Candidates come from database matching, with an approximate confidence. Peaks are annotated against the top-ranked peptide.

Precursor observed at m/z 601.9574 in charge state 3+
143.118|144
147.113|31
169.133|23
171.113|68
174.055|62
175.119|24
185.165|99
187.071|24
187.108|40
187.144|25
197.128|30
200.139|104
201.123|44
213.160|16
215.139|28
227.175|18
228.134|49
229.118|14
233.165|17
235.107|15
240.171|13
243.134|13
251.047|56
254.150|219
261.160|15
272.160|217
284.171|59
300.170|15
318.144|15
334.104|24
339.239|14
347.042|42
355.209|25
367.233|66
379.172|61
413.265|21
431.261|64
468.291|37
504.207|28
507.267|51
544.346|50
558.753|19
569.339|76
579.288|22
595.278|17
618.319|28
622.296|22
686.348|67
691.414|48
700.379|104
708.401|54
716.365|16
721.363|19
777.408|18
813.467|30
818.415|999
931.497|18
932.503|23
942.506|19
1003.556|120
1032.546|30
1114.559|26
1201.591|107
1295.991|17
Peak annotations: 147.113 [y1] | 284.171 [y2] | 355.209 [y3] | 468.291 [y4] | 569.339 [y5] | 700.379 [y6] | 813.467 [y7] | 942.506 [y8] | 1114.559 [y10] | 1201.591 [y11] | 686.348 [y13++] | 318.144 [b2] | 504.207 [b4]
Rank 1: VW(diox)DAVSGDELMTLAHK, 0.90
Mods: dioxidation on W2
Bond coverage: 13 of 15
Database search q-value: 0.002
From protein: Serine-threonine kinase receptor-associated protein (Strap, Q9Z1Z2)
Protein's organism: Mus musculus
Precursor neutral mass: 1802.850 Da
Order taken from the database: V1-W2, G7-D8

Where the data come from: The biological source of the sample is Mus musculus. Experimental condition: material: RNA pull-down eluate from differentiated neuronal cell lysate; extract: desthiobiotinylated RNA affinity purification. Digest: trypsin. The peptides were measured on Q Exactive HF. Charge deconvolution was applied to those fragments whose charge was readable.